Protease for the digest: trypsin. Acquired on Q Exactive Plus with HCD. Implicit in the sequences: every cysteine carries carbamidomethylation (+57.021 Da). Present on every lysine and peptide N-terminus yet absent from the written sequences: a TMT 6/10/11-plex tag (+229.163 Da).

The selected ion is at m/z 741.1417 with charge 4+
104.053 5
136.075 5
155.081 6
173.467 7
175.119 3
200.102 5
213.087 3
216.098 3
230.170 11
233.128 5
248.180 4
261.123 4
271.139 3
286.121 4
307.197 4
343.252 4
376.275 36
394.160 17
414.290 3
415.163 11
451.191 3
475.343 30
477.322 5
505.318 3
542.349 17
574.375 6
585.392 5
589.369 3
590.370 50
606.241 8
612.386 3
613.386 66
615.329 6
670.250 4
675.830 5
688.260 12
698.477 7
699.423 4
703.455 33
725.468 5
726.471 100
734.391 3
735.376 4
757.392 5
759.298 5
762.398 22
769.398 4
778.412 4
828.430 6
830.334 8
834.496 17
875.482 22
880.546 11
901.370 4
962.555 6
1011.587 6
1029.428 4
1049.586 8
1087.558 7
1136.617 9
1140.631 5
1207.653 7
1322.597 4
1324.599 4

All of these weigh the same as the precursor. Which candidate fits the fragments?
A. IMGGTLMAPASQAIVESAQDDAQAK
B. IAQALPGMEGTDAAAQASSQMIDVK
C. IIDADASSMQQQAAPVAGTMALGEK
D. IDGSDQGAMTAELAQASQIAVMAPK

Choose B, IAQALPGMEGTDAAAQASSQMIDVK.

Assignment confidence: 99%
Explained peaks: 726.47 (b5); 613.39 (b4); 590.37 (y3); 376.28 (y1); 703.46 (y4); 475.34 (y2); 834.50 (y5); 542.35 (b3); 880.55 (b7); 415.16 (int. PGME); 230.17 (intact tag); 1136.62 (y8); 1049.59 (y7); 1207.65 (y9); 698.48 (a5); 1011.59 (b8); 155.08 (int. PG); 962.56 (y6); 585.39 (a4); 104.05 (immonium M); 200.10 (int. AQ); 1140.63 (b9); 343.25 (b1); 286.12 (int. PGM); 271.14 (int. AQA); 216.10 (int. SQ); 414.29 (b2)